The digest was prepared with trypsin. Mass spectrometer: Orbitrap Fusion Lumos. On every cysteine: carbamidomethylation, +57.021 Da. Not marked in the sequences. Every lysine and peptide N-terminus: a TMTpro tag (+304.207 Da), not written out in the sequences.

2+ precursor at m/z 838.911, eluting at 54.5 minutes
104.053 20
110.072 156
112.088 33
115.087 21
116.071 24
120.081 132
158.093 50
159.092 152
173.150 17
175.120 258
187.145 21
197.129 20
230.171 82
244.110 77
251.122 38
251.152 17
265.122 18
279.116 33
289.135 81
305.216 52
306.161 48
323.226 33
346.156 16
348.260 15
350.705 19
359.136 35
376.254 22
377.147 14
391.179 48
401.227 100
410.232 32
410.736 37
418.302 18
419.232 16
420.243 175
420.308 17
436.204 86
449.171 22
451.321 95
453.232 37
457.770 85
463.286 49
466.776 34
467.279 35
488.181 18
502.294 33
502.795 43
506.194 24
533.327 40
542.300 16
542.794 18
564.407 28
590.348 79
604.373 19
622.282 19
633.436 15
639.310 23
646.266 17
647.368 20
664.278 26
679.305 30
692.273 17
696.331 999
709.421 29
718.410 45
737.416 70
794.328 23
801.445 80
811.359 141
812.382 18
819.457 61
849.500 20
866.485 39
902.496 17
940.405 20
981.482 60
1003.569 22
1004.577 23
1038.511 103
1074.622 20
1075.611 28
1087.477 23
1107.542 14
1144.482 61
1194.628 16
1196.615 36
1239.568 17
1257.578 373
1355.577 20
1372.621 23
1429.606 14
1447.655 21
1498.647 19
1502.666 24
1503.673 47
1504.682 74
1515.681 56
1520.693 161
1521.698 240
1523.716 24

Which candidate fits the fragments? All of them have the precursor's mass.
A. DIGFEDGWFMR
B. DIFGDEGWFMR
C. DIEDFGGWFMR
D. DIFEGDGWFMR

The peptide is DIGFEDGWFMR (A). Series b and y, matched ions: 16 for A, 14 for B, 12 for C and 13 for D.

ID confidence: 99%
Assignments:
ion	m/z
y_1	175.120
y_2	306.161
y_3	453.232
y_4	639.310
y_5	696.331
y_6	811.359
y_7	940.405
y_8	1087.477
y_9	1144.482
y_10	1257.578
b_1	420.243
b_2	533.327
b_3	590.348
b_4	737.416
b_6	981.482
b_7	1038.511
y_1-NH3	158.093
y_2-NH3	289.135
y_3-NH3	436.204
y_4-NH3	622.282
y_5-NH3	679.305
y_6-NH3	794.328
y_10-H2O	1239.568
a_4	709.421
internal GW	244.110
internal FM-CO	251.122
internal FM	279.116
internal DGW	359.136
internal GWF	391.179
internal GFED	449.171
internal EDGW	488.181
immonium M	104.053
immonium R-NH3	112.088
immonium F	120.081
immonium W	159.092
cleaved tag	305.216